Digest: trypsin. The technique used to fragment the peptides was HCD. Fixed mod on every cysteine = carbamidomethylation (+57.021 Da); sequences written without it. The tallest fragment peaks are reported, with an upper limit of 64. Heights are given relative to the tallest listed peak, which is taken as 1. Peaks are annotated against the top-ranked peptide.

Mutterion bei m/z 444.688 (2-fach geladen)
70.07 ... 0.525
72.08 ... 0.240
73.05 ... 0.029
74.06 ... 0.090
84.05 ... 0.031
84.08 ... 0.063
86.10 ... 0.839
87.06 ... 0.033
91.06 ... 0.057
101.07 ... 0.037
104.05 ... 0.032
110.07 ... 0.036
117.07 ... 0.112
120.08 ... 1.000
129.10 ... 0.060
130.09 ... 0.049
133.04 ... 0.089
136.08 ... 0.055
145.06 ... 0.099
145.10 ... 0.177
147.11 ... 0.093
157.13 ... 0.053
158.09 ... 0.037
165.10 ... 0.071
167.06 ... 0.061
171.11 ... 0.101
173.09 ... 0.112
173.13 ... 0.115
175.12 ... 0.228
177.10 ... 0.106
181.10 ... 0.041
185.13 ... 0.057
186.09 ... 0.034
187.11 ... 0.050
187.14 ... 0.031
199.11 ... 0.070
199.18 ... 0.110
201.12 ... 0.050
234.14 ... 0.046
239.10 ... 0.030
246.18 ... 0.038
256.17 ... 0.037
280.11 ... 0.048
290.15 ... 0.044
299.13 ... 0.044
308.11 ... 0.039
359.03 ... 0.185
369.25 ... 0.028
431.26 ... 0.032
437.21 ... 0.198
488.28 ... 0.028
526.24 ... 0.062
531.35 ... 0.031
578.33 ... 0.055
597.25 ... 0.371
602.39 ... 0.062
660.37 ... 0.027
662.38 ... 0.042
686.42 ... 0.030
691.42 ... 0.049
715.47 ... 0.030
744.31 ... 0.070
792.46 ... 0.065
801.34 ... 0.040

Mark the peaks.
175.12 = y(1), 290.15 = y(2), 437.21 = y(3), 597.25 = y(4), 299.13 = y(4)^2+, 744.31 = y(5), 801.34 = y(6), 145.06 = b(2), 158.09 = y(1)-NH3, 117.07 = a(2), 120.08 = imm(F), 133.04 = imm(C(cam))

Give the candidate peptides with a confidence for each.
1) SGFCFDR: confident

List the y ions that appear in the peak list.
y1, y2, y3, y4, y5 and y6.

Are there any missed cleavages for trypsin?
Zero.

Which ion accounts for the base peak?
m/z 120.08 represents imm(F), namely the immonium ion of phenylalanine.